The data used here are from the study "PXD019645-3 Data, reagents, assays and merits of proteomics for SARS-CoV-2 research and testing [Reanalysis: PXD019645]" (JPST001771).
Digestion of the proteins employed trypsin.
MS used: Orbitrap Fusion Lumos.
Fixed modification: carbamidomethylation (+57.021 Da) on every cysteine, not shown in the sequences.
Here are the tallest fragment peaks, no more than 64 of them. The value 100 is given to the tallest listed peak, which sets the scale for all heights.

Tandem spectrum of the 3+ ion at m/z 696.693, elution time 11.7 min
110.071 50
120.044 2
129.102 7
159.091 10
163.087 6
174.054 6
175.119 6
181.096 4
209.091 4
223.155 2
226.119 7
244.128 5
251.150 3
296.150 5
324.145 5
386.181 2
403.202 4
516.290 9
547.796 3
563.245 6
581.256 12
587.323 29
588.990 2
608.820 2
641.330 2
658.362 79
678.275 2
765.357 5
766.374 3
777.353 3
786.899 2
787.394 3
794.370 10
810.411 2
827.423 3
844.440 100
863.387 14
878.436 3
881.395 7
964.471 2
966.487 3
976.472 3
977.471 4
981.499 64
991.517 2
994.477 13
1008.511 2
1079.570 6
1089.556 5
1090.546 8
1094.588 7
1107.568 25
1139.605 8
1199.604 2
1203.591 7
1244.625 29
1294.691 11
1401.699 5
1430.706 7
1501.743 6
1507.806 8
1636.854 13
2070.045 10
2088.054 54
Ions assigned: y1 175.119 | y3 403.202 | y4 516.290 | y5 587.323 | y6 658.362 | y7 844.440 | y8 981.499 | y9 1094.588 | y9^2+ 547.796 | y11 1294.691 | y13 1507.806 | y14 1636.854 | y15^3+ 588.990 | b2 209.091 | b5 581.256 | b7 794.370 | b8 881.395 | b9 994.477 | b10 1107.568 | b11 1244.625 | b12 1430.706 | b13 1501.743 | b14^2+ 786.899 | y3-NH3 386.181 | y6-NH3 641.330 | y7-NH3 827.423 | y8-NH3 964.471 | y14-NH3^2+ 810.411 | b5-H2O 563.245 | b6-NH3 678.275 | b7-NH3 777.353 | b8-H2O 863.387 | b9-H2O 976.472 | b9-NH3 977.471 | b10-H2O 1089.556 | b10-NH3 1090.546 | a2 181.096 | a7 766.374 | a9 966.487 | a10 1079.570 | precursor 2088.054 | int LH-CO 223.155 | int DK 244.128 | int LH 251.150 | int HW-CO 296.150 | int HW 324.145 | imm H 110.071 | imm W 159.091 | b14^2+ 13C 787.394
Match: (pyro)-QPDKENVSLLHWAAINNR
Estimated probability: 99%
Close rivals: none
PTMs: cyclisation to pyroglutamate on the N-terminus; Formula: C92H142N28O28; Calculated monoisotopic mass: 2087.0548 Da; Explained intensity: 90%; Bond coverage: 14 of 17